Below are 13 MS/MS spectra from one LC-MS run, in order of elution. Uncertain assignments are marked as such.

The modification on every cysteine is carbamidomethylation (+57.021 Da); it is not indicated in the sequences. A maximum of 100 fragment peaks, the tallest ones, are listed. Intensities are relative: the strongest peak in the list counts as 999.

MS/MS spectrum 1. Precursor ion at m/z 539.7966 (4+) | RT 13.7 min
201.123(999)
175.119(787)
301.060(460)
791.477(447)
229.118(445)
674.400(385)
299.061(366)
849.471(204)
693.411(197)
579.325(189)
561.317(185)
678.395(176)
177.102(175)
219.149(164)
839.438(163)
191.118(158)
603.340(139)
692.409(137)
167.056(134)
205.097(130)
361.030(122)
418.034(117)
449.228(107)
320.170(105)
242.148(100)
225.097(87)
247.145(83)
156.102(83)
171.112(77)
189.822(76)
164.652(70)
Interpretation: IGAIHSIVFAGFSPEALRDR
ID confidence: probable, 90%
Chemical formula: C98H154N28O27 | Calculated mass: 2155.1538 Da | Precursor mass error: +1.6 ppm | Bonds covered: 6 of 19
Ion assignments: 171.112 -> b2 | 175.119 -> y1 | 242.148 -> b3 | 561.317 -> b6-H2O | 579.325 -> b6 | 674.400 -> b7-H2O | 692.409 -> b7 | 791.477 -> b8 | 839.438 -> y7-NH3

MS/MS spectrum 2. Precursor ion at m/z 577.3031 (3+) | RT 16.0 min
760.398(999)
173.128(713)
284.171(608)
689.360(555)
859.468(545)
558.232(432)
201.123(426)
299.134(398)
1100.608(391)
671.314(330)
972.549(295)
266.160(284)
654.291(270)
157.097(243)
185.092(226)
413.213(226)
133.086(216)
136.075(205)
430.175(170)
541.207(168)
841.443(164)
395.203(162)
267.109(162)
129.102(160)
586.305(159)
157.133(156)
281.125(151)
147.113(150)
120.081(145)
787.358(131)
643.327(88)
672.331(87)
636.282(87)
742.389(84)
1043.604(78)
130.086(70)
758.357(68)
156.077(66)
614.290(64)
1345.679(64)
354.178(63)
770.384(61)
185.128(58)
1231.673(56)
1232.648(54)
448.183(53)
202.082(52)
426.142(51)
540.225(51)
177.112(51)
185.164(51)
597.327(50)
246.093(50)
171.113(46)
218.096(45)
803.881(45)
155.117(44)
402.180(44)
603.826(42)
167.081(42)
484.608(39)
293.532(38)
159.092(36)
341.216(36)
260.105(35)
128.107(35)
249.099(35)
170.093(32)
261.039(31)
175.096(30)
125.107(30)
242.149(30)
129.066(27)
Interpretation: ISPSNMGALVALYEHK
ID confidence: secure, 99%
Chemical formula: C77H124N20O23S | Calculated mass: 1728.8869 Da | Precursor mass error: +0.3 ppm | Bonds covered: 10 of 15
Ion assignments: 129.066 -> internal GA | 129.102 -> y1-H2O | 130.086 -> y1-NH3 | 136.075 -> imm(Y) | 147.113 -> y1 | 157.097 -> internal SP-CO | 157.133 -> internal AL-CO | 167.081 -> internal SP-H2O | 171.113 -> internal VA | 173.128 -> a2 | 185.092 -> internal SP | 185.128 -> internal AL | 201.123 -> b2 | 202.082 -> internal SN | 242.149 -> internal GAL | 249.099 -> internal EH-H2O | 260.105 -> internal MGA | 266.160 -> y2-H2O | 267.109 -> internal EH | 281.125 -> internal PSN-H2O | 284.171 -> y2 | 299.134 -> internal PSN | 341.216 -> internal GALV | 395.203 -> y3-H2O | 413.213 -> y3 | 430.175 -> internal PSNM | 558.232 -> internal PSNMGA | 672.331 -> y5-NH3 | 689.360 -> y5 | 742.389 -> y6-H2O | 758.357 -> b8 | 760.398 -> y6 | 859.468 -> y7 | 972.549 -> y8 | 1100.608 -> y10 | 1345.679 -> y12

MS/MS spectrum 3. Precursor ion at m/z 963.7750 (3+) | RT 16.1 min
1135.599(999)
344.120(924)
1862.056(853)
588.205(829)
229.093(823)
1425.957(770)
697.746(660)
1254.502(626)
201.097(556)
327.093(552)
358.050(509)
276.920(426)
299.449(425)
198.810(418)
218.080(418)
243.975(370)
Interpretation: NNDFNIQVFDSDEESPEKLEQTYK
ID confidence: uncertain, 60%
Ion assignments: 201.097 -> a2 | 229.093 -> b2 | 327.093 -> b3-NH3 | 344.120 -> b3 | 588.205 -> b5-NH3 | 1135.599 -> y9

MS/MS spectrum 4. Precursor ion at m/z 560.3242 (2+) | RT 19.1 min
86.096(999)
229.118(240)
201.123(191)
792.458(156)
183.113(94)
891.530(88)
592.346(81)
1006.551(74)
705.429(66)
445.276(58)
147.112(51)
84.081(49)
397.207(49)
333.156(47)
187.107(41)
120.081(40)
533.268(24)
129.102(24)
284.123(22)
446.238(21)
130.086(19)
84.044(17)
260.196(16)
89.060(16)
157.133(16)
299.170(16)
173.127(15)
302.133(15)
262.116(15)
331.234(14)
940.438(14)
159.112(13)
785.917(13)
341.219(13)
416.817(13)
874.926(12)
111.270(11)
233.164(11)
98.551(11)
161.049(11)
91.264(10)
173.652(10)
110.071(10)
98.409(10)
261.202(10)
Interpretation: IDVSLFNAIK
ID confidence: secure, 99%
Chemical formula: C52H86N12O15 | Calculated mass: 1118.6336 Da | Precursor mass error: +0.3 ppm | Bonds covered: 9 of 9
Ion assignments: 84.081 -> imm(K-NH3) | 86.096 -> imm(L/I) | 120.081 -> imm(F) | 129.102 -> y1-H2O | 130.086 -> y1-NH3 | 147.112 -> y1 | 159.112 -> internal VS-CO | 187.107 -> internal VS | 201.123 -> a2 | 229.118 -> b2 | 260.196 -> y2 | 262.116 -> internal FN | 284.123 -> internal DVS-H2O | 299.170 -> internal NAI | 302.133 -> internal DVS | 331.234 -> y3 | 333.156 -> internal FNA | 397.207 -> b4-H2O | 445.276 -> y4 | 446.238 -> internal LFNA | 592.346 -> y5 | 705.429 -> y6 | 792.458 -> y7 | 891.530 -> y8 | 1006.551 -> y9

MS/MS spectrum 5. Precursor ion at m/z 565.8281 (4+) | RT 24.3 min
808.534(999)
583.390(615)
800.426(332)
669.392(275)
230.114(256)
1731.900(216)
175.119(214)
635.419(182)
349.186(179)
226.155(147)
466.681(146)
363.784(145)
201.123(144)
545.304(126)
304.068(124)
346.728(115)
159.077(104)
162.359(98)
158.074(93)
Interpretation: KIAEGIGMISAAFYPKPVIVR
ID confidence: probable, 90%
Chemical formula: C106H174N26O26S | Calculated mass: 2259.2813 Da | Precursor mass error: +0.9 ppm | Bonds covered: 5 of 20
Ion assignments: 159.077 -> internal SA | 175.119 -> y1 | 201.123 -> internal IS | 226.155 -> internal PK | 230.114 -> internal SAA | 583.390 -> y5 | 669.392 -> b7 | 800.426 -> b8 | 808.534 -> y7

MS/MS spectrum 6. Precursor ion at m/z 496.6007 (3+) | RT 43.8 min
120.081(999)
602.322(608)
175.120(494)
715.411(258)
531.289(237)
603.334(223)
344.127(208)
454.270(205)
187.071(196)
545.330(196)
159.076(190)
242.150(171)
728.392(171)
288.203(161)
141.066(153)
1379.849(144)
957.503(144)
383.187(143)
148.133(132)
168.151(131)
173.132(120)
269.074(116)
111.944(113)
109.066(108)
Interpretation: VNEMSVLALENLR
ID confidence: probable, 85%
Chemical formula: C63H110N18O21S | Calculated mass: 1486.7814 Da | Precursor mass error: -0.7 ppm | Bonds covered: 4 of 12
Ion assignments: 175.120 -> y1 | 288.203 -> y2 | 531.289 -> y4 | 715.411 -> y6 | 957.503 -> b9

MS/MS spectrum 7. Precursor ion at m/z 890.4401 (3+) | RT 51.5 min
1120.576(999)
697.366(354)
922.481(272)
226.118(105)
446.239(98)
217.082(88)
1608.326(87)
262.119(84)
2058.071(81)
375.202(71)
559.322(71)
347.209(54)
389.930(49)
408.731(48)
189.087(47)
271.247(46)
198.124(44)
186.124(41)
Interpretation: GGFIALSQM[Oxidation]GDANASIPTPQPVYYR
ID confidence: probable, 90%
Chemical formula: C119H181N31O37S | Calculated mass: 2668.2955 Da | Precursor mass error: +1.1 ppm | Bonds covered: 7 of 24
Ion assignments: 198.124 -> internal PQ-CO | 226.118 -> internal PQ | 262.119 -> b3 | 347.209 -> a4 | 375.202 -> b4 | 446.239 -> b5 | 559.322 -> b6 | 697.366 -> y5 | 922.481 -> y7 | 1120.576 -> y9

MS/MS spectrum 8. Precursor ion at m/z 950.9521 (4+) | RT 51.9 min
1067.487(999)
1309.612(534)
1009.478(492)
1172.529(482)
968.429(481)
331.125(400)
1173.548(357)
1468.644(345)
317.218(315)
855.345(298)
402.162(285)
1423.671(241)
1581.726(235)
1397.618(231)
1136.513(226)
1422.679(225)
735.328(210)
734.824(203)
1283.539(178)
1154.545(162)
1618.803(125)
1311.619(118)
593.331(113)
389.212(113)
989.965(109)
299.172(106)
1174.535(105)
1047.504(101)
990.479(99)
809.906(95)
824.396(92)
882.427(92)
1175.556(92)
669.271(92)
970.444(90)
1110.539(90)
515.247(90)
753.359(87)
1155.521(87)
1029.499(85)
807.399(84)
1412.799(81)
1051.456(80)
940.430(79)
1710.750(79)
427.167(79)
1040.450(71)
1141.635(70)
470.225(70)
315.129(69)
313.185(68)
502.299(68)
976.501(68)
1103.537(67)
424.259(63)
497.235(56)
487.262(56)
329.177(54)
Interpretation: NGSWSHGELVSENALQISEGSPVLHYGQACFEGLK
ID confidence: secure, 99%
Chemical formula: C166H250N46O55S | Calculated mass: 3799.7900 Da | Precursor mass error: -2.8 ppm | Bonds covered: 17 of 34
Ion assignments: 299.172 -> internal NAL | 313.185 -> internal ALQ | 315.129 -> internal ENA | 317.218 -> y3 | 331.125 -> internal SEN | 402.162 -> internal SENA | 427.167 -> b4-H2O | 593.331 -> y5 | 669.271 -> b6 | 734.824 -> b14^2+ | 735.328 -> b14^2+ 13C | 753.359 -> y6 | 809.906 -> y14^2+ | 824.396 -> y7 | 855.345 -> b8 | 940.430 -> a9 | 968.429 -> b9 | 989.965 -> y18^2+ | 1009.478 -> y9 | 1067.487 -> b10 | 1110.539 -> y20^2+ | 1136.513 -> b11-H2O | 1155.521 -> y10-NH3 | 1172.529 -> y10 | 1309.612 -> y11 | 1397.618 -> b13 | 1422.679 -> y12 | 1423.671 -> y12 13C | 1468.644 -> b14 | 1581.726 -> b15 | 1618.803 -> y14

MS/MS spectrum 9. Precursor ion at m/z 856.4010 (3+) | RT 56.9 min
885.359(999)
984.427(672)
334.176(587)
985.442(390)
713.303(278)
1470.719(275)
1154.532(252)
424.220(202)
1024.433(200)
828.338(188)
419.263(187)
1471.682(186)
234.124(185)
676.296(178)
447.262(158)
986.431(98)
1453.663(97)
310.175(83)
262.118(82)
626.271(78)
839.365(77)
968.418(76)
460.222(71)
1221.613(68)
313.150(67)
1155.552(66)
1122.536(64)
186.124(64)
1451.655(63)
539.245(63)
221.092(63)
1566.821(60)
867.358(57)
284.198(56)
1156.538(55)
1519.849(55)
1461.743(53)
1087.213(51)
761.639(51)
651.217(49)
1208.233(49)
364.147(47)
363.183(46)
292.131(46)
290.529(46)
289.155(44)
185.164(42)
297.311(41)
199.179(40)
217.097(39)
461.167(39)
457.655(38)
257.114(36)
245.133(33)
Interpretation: YGILPSQFTDYQGIVGDSSDNYK
ID confidence: secure, 99%
Chemical formula: C115H167N27O40 | Calculated mass: 2566.1864 Da | Precursor mass error: -2.0 ppm | Bonds covered: 13 of 22
Ion assignments: 221.092 -> b2 | 284.198 -> internal GIL | 292.131 -> internal YQ | 310.175 -> y2 | 313.150 -> internal PSQ | 334.176 -> b3 | 419.263 -> a4 | 424.220 -> y3 | 447.262 -> b4 | 460.222 -> internal PSQF | 539.245 -> y4 | 626.271 -> y5 | 676.296 -> internal PSQFTD | 713.303 -> y6 | 828.338 -> y7 | 867.358 -> y8-H2O | 885.359 -> y8 | 984.427 -> y9 | 1122.536 -> b10 | 1154.532 -> y11 | 1453.663 -> b13-NH3

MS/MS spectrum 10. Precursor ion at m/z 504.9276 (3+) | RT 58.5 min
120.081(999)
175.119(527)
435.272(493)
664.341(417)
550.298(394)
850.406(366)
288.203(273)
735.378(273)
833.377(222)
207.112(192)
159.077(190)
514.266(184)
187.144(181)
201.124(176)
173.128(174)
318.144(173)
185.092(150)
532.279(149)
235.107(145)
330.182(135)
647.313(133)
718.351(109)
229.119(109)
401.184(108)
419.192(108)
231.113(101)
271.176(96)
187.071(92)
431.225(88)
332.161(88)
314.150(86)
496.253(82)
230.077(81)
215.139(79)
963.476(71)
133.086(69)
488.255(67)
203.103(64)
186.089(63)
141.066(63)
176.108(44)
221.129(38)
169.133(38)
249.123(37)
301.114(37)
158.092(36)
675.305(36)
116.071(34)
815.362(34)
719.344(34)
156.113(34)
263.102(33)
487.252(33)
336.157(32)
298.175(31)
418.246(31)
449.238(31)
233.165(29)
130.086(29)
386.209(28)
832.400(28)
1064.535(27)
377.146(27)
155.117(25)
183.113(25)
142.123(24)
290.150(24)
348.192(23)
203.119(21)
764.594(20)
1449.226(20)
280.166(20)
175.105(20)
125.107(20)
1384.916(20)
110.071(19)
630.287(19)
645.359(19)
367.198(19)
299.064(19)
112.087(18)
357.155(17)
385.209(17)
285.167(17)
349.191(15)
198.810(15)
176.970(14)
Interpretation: LSFTTIDANDFLR
ID confidence: secure, 99%
Chemical formula: C68H105N17O22 | Calculated mass: 1511.7620 Da | Precursor mass error: -0.7 ppm | Bonds covered: 10 of 12
Ion assignments: 112.087 -> imm(R-NH3) | 120.081 -> imm(F) | 158.092 -> y1-NH3 | 159.077 -> internal DA-CO | 173.128 -> a2 | 175.119 -> y1 | 183.113 -> b2-H2O | 185.092 -> internal TT-H2O | 186.089 -> internal AN | 187.071 -> internal DA | 187.144 -> internal TI-CO | 201.124 -> b2 | 203.103 -> internal TT | 207.112 -> internal SF-CO | 215.139 -> internal TI | 221.129 -> internal FT-CO | 229.119 -> internal ID | 230.077 -> internal ND | 231.113 -> internal FT-H2O | 235.107 -> internal SF | 249.123 -> internal FT | 263.102 -> internal DF | 271.176 -> y2-NH3 | 288.203 -> y2 | 301.114 -> internal DAN | 318.144 -> internal SFT-H2O | 330.182 -> b3-H2O | 336.157 -> internal SFT | 348.192 -> b3 | 377.146 -> internal NDF | 418.246 -> y3-NH3 | 431.225 -> b4-H2O | 435.272 -> y3 | 449.238 -> b4 | 532.279 -> b5-H2O | 645.359 -> b6-H2O | 647.313 -> y5-NH3 | 664.341 -> y5 | 718.351 -> y6-NH3 | 735.378 -> y6 | 832.400 -> y7-H2O | 833.377 -> y7-NH3 | 850.406 -> y7 | 963.476 -> b9 | 1064.535 -> y9

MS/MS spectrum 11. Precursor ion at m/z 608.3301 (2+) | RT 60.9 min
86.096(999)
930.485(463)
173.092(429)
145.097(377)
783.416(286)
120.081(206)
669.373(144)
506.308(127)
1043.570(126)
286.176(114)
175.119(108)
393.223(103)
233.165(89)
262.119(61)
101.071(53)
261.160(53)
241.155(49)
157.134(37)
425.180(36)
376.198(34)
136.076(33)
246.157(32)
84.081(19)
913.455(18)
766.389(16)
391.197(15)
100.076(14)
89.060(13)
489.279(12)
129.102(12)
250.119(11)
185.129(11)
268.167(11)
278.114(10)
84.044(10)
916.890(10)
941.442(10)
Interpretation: TAIFNYLFAR
ID confidence: secure, 99%
Chemical formula: C59H86N14O14 | Calculated mass: 1214.6448 Da | Precursor mass error: +0.7 ppm | Bonds covered: 8 of 9
Ion assignments: 86.096 -> imm(L/I) | 120.081 -> imm(F) | 136.076 -> imm(Y) | 145.097 -> a2 | 157.134 -> internal AI-CO | 173.092 -> b2 | 175.119 -> y1 | 185.129 -> internal AI | 233.165 -> internal IF-CO | 246.157 -> y2 | 250.119 -> internal NY-CO | 261.160 -> internal IF | 262.119 -> internal FN | 268.167 -> b3-H2O | 278.114 -> internal NY | 286.176 -> b3 | 376.198 -> y3-NH3 | 391.197 -> internal NYL | 393.223 -> y3 | 425.180 -> internal FNY | 489.279 -> y4-NH3 | 506.308 -> y4 | 669.373 -> y5 | 766.389 -> y6-NH3 | 783.416 -> y6 | 913.455 -> y7-NH3 | 930.485 -> y7 | 1043.570 -> y8

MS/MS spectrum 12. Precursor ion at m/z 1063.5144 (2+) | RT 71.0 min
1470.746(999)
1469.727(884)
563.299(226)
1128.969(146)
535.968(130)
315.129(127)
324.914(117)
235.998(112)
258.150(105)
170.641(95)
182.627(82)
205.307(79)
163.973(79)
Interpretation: LNDNEAPYYDVGVIGSIMR
ID confidence: uncertain, 60%
Ion assignments: 315.129 -> internal NEA | 563.299 -> y5 | 1469.727 -> y13

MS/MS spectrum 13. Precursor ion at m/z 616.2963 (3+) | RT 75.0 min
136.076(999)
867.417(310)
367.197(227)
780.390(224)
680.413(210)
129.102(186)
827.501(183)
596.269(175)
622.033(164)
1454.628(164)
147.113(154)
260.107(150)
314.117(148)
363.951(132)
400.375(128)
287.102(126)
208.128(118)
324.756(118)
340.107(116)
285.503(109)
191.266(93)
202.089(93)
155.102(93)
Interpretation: EAMQIYLMSALNDGYK
ID confidence: probable, 90%
Chemical formula: C81H127N19O26S2 | Calculated mass: 1845.8641 Da | Precursor mass error: +1.6 ppm | Bonds covered: 5 of 15
Ion assignments: 129.102 -> y1-H2O | 136.076 -> imm(Y) | 147.113 -> y1 | 260.107 -> internal MQ | 314.117 -> b3-H2O | 367.197 -> y3 | 596.269 -> y5 | 780.390 -> y7 | 867.417 -> y8

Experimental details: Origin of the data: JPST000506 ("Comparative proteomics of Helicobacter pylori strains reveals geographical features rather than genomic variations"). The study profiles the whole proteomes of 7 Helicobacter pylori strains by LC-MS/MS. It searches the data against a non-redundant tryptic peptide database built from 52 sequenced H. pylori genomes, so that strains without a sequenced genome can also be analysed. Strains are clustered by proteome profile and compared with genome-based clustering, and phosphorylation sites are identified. The sample: organism: Helicobacter pylori. Cleaved with trypsin.